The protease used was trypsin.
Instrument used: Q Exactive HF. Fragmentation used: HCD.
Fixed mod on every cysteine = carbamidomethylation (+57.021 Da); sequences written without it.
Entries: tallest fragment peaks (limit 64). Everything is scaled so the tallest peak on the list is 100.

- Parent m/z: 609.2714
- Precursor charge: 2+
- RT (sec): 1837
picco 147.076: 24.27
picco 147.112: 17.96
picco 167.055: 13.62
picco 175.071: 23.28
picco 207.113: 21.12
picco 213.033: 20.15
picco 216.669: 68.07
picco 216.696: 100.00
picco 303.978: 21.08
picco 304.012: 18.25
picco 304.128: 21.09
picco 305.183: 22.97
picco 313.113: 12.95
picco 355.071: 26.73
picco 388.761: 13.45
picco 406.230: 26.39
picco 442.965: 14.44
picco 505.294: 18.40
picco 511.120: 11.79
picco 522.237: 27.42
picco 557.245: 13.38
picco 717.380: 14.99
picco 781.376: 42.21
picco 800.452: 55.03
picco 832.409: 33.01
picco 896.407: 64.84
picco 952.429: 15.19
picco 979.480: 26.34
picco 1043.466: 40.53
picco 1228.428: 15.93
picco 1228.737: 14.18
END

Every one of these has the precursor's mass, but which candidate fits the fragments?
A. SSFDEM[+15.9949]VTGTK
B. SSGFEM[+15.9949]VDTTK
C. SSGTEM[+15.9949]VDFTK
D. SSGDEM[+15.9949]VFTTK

Final answer: A, SSFDEM[+15.9949]VTGTK. Matched b and y ions: 9 for A, 4 for B, 4 for C and 4 for D.

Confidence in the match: firm, 99%
Peak identities:
mz,ion
147.076,a(2)
147.112,y(1)
175.071,b(2)
304.128,b(3)-H2O
305.183,y(3)
406.230,y(4)
505.294,y(5)
522.237,y(9)^2
557.245,y(10)-NH3^2
717.380,y(7)-CH4SO
781.376,y(7)
896.407,y(8)
1043.466,y(9)